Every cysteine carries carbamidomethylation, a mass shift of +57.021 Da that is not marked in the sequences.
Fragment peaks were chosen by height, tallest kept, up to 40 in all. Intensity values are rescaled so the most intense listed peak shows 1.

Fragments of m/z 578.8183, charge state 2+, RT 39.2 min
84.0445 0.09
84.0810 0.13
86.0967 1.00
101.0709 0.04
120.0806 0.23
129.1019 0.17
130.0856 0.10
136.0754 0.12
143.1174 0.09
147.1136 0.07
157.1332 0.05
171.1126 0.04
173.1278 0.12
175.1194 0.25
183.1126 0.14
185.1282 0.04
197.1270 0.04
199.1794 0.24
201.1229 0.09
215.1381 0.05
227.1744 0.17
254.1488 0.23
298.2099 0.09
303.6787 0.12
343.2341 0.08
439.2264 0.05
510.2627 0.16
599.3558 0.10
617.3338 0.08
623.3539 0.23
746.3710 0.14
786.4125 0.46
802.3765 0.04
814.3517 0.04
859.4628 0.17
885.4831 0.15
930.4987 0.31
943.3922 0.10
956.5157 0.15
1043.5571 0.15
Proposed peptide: LSAVYIAYTR (possible); else LSAVYLAYTR (possible)
Leucine and isoleucine cannot be told apart here.
Measured neutral mass: 1155.622 Da
Identified fragments, taking the likeliest candidate: 86.0967 = Imm-L/I | 136.0754 = Imm-Y | 143.1174 = int(AV-CO) | 157.1332 = int(IA-CO) | 171.1126 = int(AV) | 173.1278 = a2 | 175.1194 = y1 | 183.1126 = b2-H2O | 185.1282 = int(IA) | 201.1229 = b2 | 254.1488 = b3-H2O | 439.2264 = y3 | 510.2627 = y4 | 623.3539 = y5 | 786.4125 = y6 | 885.4831 = y7 | 956.5157 = y8 | 1043.5571 = y9

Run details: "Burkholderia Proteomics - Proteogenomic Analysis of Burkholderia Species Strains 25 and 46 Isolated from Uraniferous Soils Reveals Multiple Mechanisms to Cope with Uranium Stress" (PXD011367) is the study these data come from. organism=Burkholderia sp. H5.7(2011). Conditions of this sample: strain: SRS-46; genome: SAMN08567954; material: cells; treatment: uranyl nitrate; dose: 1000 µM uranium; time: 1 day; medium: 4 M medium with 0.04% yeast extract. Peptides were produced with trypsin as the protease. Acquired on Q Exactive.